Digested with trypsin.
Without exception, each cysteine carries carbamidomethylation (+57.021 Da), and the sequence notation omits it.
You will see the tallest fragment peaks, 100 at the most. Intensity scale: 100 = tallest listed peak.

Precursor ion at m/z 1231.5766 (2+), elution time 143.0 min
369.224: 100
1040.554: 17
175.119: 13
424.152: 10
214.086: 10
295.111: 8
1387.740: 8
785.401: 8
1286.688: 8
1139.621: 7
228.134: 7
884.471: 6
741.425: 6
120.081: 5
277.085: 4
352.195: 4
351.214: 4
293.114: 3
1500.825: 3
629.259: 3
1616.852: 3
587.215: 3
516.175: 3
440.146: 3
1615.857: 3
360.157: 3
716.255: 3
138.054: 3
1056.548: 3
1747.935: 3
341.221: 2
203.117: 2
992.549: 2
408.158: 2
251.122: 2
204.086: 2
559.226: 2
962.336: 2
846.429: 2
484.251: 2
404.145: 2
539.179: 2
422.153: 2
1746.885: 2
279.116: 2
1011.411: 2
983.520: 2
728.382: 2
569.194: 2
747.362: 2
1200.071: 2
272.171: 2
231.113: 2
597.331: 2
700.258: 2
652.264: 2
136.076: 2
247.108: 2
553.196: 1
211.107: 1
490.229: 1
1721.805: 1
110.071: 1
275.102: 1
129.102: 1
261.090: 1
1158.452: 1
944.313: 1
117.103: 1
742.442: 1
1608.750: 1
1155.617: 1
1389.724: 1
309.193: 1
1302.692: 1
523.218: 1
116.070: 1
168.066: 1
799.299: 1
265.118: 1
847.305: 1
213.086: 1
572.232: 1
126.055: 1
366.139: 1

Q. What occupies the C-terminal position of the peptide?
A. R, that is, arginine.

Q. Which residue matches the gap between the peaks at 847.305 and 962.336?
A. Here the gap is 115.031, a match for aspartate (D) with its residue mass of 115.027.

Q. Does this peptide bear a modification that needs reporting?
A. Yes. On the peptide: oxidation on M2.

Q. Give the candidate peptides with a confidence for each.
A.
  FM[Oxidation]EYEMDLTFVGVVGMLDPPR - 0.99

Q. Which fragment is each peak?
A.
120.081: immonium F
136.076: immonium Y
175.119: y1
213.086: DP internal
231.113: b2-CH4SO
261.090: EM internal
265.118: EY-CO internal
272.171: y2
275.102: EY-H2O internal
277.085: M[Oxidation]E internal
293.114: EY internal
295.111: b2
351.214: y3-H2O
352.195: y3-NH3
360.157: b3-CH4SO
369.224: y3
404.145: EYE-H2O internal
422.153: EYE internal
424.152: b3
440.146: M[Oxidation]EY internal
484.251: y4
523.218: b4-CH4SO
539.179: YEMD internal
553.196: EYEM internal
569.194: M[Oxidation]EYE internal
587.215: b4
597.331: y5
652.264: b5-CH4SO
716.255: b5
728.382: y6
785.401: y7
847.305: b6
884.471: y8
944.313: b7-H2O
962.336: b7
983.520: y9
1011.411: b8-CH4SO
1040.554: y10
1139.621: y11
1158.452: b9-H2O
1286.688: y12
1387.740: y13
1500.825: y14
1615.857: y15
1616.852: y15 M+1
1746.885: y16